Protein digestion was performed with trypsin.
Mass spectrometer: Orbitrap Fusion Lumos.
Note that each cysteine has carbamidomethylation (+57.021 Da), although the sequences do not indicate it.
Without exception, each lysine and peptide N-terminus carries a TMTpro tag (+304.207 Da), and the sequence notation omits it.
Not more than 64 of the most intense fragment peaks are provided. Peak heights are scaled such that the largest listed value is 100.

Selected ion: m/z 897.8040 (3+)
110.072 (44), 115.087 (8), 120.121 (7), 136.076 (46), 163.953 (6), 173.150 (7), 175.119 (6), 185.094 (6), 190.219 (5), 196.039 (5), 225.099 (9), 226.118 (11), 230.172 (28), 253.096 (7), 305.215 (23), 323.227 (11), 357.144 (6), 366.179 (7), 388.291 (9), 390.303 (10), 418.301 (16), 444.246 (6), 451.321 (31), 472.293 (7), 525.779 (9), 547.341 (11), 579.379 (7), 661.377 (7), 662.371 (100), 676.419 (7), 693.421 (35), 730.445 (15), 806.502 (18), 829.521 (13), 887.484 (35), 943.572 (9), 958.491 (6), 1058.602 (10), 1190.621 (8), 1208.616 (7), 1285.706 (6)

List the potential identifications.
1. IEDPQYGTYYVDHLNQK (99%)

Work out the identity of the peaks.
110.07,H immonium
136.08,Y immonium
225.10,internal-DH-CO
226.12,internal-PQ
253.10,internal-DH
305.22,cleaved tag
366.18,internal-DHL
390.30,a1
418.30,b1
451.32,y1
472.29,y5 2+
547.34,b2
579.38,y2
662.37,b3
693.42,y3
806.50,y4
887.48,b5
943.57,y5
958.49,y13-NH3 2+
1058.60,y6
1190.62,b8-H2O
1208.62,b8

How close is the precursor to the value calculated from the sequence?
We calculate m/z 897.8019, so the error is +2.4 ppm.

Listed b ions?
b1, b2, b3, b5 and b8.

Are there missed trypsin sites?
Count: 0.

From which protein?
Membrane-associated guanylate kinase, WW and PDZ domain-containing protein 3 (Magi3, Q9EQJ9), residues 351 to 367.